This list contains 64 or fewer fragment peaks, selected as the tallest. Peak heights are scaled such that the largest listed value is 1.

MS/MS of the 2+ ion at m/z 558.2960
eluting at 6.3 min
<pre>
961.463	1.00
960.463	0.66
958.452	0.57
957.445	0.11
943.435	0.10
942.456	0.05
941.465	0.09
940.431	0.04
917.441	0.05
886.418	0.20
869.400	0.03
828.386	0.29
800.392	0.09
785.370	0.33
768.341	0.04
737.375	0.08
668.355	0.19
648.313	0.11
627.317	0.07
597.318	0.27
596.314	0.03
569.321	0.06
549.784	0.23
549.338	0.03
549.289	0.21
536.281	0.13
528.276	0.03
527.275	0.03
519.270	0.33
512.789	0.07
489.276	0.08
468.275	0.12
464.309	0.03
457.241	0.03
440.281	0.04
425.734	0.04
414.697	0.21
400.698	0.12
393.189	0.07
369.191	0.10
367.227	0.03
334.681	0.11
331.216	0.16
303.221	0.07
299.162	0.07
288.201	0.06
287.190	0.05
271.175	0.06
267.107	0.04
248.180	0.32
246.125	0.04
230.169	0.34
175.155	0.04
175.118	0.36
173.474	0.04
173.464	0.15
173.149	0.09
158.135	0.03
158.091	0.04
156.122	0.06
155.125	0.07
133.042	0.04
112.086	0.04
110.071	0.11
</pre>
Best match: [TMT6plex]-THEAC[Carbamidomethyl]IR
Confidence: 0.99
Precursor mass error: +1.6 ppm
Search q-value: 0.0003
Protein: 2-methylcitrate dehydratase-like protein (CTHT_0013170, G0S1D1)
Position in protein: 397-403
Organism: Chaetomium thermophilum
Explained peaks:
immonium H	110.071
immonium R-NH3	112.086
immonium C(cam)	133.042
y1-NH3	158.091
y1	175.118
tag ion	230.169
internal HE	267.107
y2-NH3	271.175
y2	288.201
a1	303.221
b1	331.216
b4 2+	334.681
y6 2+	393.189
b5 2+	414.697
a2	440.281
b2	468.275
y4	519.270
precursor-H2O 2+	549.289
precursor-NH3 2+	549.784
a3	569.321
b3	597.318
y5	648.313
b4	668.355
y6-NH3	768.341
y6	785.370
a5	800.392
b5	828.386
b6	941.465

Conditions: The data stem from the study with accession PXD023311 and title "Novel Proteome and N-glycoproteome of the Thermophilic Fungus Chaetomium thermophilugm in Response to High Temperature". The sample derives from Thermochaetoides thermophila. Conditions of this sample: strain: CGMCC 3.17990; material: mycelium; medium: CCM medium; time: 3 days growth; temperature: 30, 50 and 55 °C mixed in one TMT set; fraction: 12. The peptides come from proteins digested with trypsin. Which instrument and fragmentation? Q Exactive Plus and HCD.